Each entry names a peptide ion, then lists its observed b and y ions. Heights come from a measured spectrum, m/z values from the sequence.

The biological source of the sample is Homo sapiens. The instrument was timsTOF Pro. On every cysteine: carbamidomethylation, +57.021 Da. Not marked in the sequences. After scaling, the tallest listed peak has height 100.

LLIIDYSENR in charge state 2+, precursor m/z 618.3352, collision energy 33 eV
227.175(81) "b2", 568.370(51) "b5", 668.300(40) "y5", 783.327(100) "y6",
896.411(61) "y7", 1009.495(32) "y8", 1122.579(43) "y9"

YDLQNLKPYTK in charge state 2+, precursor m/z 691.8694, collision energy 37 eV
392.182(46) "b3", 508.277(72) "y4", 520.240(71) "b4", 634.283(52) "b5",
636.372(74) "y5", 749.456(70) "y6", 863.499(100) "y7", 875.462(80) "b7",
972.515(48) "b8", 991.557(66) "y8"

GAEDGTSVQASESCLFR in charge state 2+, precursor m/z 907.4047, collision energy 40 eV
435.271(84) "y3", 531.205(54) "b6", 595.302(66) "y4", 618.237(67) "b7",
682.334(40) "y5", 717.305(54) "b8", 811.377(20) "y6", 845.364(37) "b9",
898.409(100) "y7", 916.401(26) "b10", 969.446(24) "y8", 1097.504(72) "y9",
1283.605(31) "y11", 1441.674(6) "y13", 1639.690(36) "b16"

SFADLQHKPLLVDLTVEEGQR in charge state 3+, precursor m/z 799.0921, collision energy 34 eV
360.199(32) "y3", 421.172(23) "b4", 489.242(32) "y4", 534.256(24) "b5",
569.306(25) "b10++", 618.284(43) "y5", 625.848(50) "b11++", 675.382(55) "b12++",
717.353(39) "y6", 732.896(33) "b13++", 734.904(36) "y13++", 789.438(42) "b14++",
798.951(100) "y14++", 799.373(52) "b7", 818.400(65) "y7", 839.962(31) "b15++",
867.481(30) "y15++", 927.468(59) "b8", 931.484(55) "y8", 931.510(33) "y16++",
1045.566(44) "y18++", 1046.511(43) "y9", 1145.580(26) "y10", 1250.689(17) "b11"

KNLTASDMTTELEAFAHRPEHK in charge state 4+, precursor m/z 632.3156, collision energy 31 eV
243.145(54) "b2", 284.172(44) "y2", 356.229(62) "b3", 402.217(54) "y6++",
413.214(50) "y3", 457.277(69) "b4", 481.734(53) "b9++", 510.267(51) "y4",
511.270(63) "y8++", 528.314(31) "b5", 546.789(73) "y9++", 611.310(42) "y10++",
615.346(47) "b6", 666.368(48) "y5", 667.852(100) "y11++", 730.373(78) "b7",
732.373(50) "y12++", 782.897(49) "y13++", 803.427(36) "y6", 833.421(63) "y14++",
861.413(79) "b8", 862.414(61) "b16++", 874.464(29) "y7", 962.461(32) "b9",
1021.533(27) "y8", 1063.509(14) "b10", 1092.570(7) "y9", 1192.551(26) "b11"

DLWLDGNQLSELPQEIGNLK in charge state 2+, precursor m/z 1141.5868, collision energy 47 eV
374.240(66) "y3", 415.198(63) "b3", 431.261(100) "y4", 528.282(47) "b4",
544.345(88) "y5", 643.309(42) "b5", 673.388(75) "y6", 801.446(40) "y7",
814.373(30) "b7", 898.499(73) "y8", 942.432(52) "b8", 1011.583(36) "y9",
1055.516(30) "b9", 1142.548(45) "b10", 1227.658(47) "y11", 1384.674(27) "b12",
1468.801(45) "y13", 1481.727(23) "b13"

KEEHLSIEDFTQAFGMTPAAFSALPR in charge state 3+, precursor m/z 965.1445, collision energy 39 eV
524.246(53) "b4", 543.325(69) "y5", 581.308(84) "y11++", 614.796(66) "b10++",
637.330(20) "b5", 690.393(12) "y6", 724.362(36) "b6", 729.349(68) "b12++",
761.430(34) "y7", 764.868(58) "b13++", 832.468(38) "y8", 837.446(46) "b7",
838.402(72) "b14++", 866.912(45) "b15++", 929.520(34) "y9", 932.433(79) "b16++",
966.489(55) "b8", 982.957(54) "b17++", 1030.568(49) "y10", 1067.001(47) "b19++",
1102.520(100) "b20++", 1161.609(49) "y11", 1218.630(44) "y12", 1365.698(21) "y13",
1457.691(13) "b12"

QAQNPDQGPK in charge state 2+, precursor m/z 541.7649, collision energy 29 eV
429.246(34) "y4", 442.204(37) "b4", 539.257(34) "b5", 544.273(67) "y5",
641.325(100) "y6", 755.368(72) "y7", 883.427(48) "y8", 954.464(45) "y9"

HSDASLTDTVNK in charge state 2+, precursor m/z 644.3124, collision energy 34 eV
461.272(84) "y4", 498.194(98) "b5", 611.278(70) "b6", 677.346(57) "y6",
712.326(51) "b7", 827.353(39) "b8", 928.401(59) "b9", 948.500(100) "y9",
1027.469(22) "b10", 1063.527(38) "y10", 1141.512(17) "b11", 1150.559(34) "y11"

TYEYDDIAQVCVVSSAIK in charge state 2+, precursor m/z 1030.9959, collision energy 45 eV
265.118(86) "b2", 394.161(85) "b3", 418.266(87) "y4", 505.298(95) "y5",
557.224(22) "b4", 604.366(100) "y6", 672.251(21) "b5", 703.435(78) "y7",
787.278(91) "b6", 863.466(84) "y8", 900.362(79) "b7", 962.534(65) "y9",
1090.593(86) "y10", 1161.630(80) "y11", 1198.526(24) "b10", 1274.714(11) "y12",
1504.768(49) "y14"

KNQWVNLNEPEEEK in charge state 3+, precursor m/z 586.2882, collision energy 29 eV
499.264(100) "b8++", 534.241(82) "y4", 557.283(38) "b4", 631.293(81) "y5",
656.352(99) "b5", 760.336(62) "y6", 770.394(37) "b6", 874.379(62) "y7",
987.463(34) "y8"

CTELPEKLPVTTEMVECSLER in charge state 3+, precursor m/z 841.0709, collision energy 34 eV
391.128(47) "b3", 417.246(61) "y3", 446.713(53) "y7++", 486.247(70) "b8++",
504.212(54) "b4", 504.278(43) "y4", 534.773(67) "b9++", 584.308(64) "b10++",
634.831(71) "b11++", 664.308(26) "y5", 677.802(51) "y11++", 685.355(68) "b12++",
775.863(73) "y13++", 793.351(62) "y6", 815.397(51) "b14++", 832.405(47) "y14++",
864.931(58) "b15++", 892.419(53) "y7", 929.452(100) "b16++", 971.487(33) "b8",
1009.500(43) "y17++", 1023.460(51) "y8", 1130.564(20) "y19++", 1152.502(30) "y9",
1354.598(26) "y11"

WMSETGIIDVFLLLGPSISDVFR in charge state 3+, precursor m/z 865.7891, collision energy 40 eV
460.745(69) "y8++", 489.256(61) "y9++", 536.283(44) "y4", 623.315(16) "y5",
736.399(30) "y6", 805.355(31) "b7", 823.431(53) "y7", 918.439(31) "b8",
920.484(100) "y8", 977.505(50) "y9", 1090.589(50) "y10", 1132.534(5) "b10",
1203.673(52) "y11", 1279.603(40) "b11", 1392.687(43) "b12", 1505.771(22) "b13"

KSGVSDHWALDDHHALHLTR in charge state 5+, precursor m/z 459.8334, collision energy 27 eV
355.719(100) "y6++", 389.251(33) "y3", 526.310(66) "y4", 541.275(52) "b10++",
639.394(68) "y5", 664.347(72) "y11++", 710.431(43) "y6", 711.342(68) "b7",
792.905(49) "y13++", 847.490(51) "y7", 984.549(7) "y8", 1214.603(25) "y10"